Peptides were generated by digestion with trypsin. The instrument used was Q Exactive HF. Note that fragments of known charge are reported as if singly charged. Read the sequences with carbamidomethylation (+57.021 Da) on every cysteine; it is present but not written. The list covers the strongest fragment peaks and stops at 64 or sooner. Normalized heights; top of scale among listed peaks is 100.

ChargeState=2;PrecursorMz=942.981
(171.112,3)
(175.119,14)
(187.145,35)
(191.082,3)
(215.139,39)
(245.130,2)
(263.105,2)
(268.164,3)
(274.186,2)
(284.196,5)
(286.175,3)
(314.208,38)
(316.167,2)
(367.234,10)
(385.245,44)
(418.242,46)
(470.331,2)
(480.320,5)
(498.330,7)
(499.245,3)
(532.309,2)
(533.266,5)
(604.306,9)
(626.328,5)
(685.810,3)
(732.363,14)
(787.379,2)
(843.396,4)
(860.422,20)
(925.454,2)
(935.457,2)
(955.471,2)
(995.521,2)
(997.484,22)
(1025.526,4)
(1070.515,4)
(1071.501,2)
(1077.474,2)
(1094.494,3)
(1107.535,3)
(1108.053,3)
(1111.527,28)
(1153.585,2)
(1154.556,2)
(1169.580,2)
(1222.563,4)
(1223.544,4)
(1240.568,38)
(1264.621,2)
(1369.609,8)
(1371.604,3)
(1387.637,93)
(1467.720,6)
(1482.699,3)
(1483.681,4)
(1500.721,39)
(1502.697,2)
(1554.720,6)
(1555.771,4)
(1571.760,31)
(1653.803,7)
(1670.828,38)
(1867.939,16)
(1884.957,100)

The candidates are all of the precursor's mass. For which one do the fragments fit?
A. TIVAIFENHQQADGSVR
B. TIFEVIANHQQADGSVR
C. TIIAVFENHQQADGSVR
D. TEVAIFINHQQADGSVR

Option A.

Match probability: 99%
Labelled peaks:
| m/z | ion |
|---|---|
| 1884.957 | p |
| 1387.637 | y12 |
| 418.242 | y4 |
| 385.245 | b4 |
| 215.139 | b2 |
| 1500.721 | y13 |
| 1240.568 | y11 |
| 314.208 | b3 |
| 1670.828 | y15 |
| 187.145 | a2 |
| 1571.760 | y14 |
| 1111.527 | y10 |
| 997.484 | y9 |
| 860.422 | y8 |
| 732.363 | y7 |
| 175.119 | y1 |
| 367.234 | b4-H2O |
| 604.306 | y6 |
| 1653.803 | y15-NH3 |
| 498.330 | b5 |
| 1467.720 | b13 |
| 1554.720 | y14-NH3 |
| 284.196 | internal IVA |
| 533.266 | y5 |
| 480.320 | b5-H2O |
| 843.396 | y8-NH3 |
| 1222.563 | y11-H2O |
| 1223.544 | y11-NH3 |
| 171.112 | internal VA |
| 685.810 | y12-NH3++ |
| 1094.494 | y10-NH3 |
| 1482.699 | y13-H2O |
| 499.245 | y9++ |
| 470.331 | a5 |
| 274.186 | y2 |